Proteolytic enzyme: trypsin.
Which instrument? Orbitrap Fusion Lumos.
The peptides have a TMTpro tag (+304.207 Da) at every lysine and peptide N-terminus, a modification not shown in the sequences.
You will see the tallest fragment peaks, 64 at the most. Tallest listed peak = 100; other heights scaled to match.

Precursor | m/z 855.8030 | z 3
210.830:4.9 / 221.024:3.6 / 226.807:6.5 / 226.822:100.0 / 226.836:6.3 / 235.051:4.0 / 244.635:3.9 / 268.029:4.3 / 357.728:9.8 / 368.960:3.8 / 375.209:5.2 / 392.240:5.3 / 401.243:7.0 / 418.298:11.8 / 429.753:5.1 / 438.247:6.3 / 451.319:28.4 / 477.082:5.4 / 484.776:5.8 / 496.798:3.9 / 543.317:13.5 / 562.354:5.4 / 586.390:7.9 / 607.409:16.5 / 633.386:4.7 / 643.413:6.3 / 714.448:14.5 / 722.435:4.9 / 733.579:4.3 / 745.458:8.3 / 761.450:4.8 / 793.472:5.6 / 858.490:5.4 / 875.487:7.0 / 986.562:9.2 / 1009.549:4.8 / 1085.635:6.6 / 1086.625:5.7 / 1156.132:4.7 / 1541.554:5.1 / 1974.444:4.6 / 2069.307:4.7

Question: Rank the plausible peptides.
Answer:
1) LPAGASGQVLAADTTDAN(deam)GVK: 99%

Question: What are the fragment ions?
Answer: y1 (451.32), y3 (607.41), y4 (722.44), y5 (793.47), y7 (1009.55), b1 (418.30), b3 (586.39), b4 (643.41), b5 (714.45), b7 (858.49), b8 (986.56), b9 (1085.64)

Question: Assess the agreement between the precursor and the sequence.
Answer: Since the calculated m/z is 855.8054, the error works out to -2.8 ppm.

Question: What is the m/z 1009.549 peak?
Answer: The signal at m/z 1009.549 corresponds to y7, namely the last 7 residues (TDANGVK), charge 1+.

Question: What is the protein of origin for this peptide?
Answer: Cell wall surface anchor family protein (Bd3182, Q6MIH5), residues 475 to 495.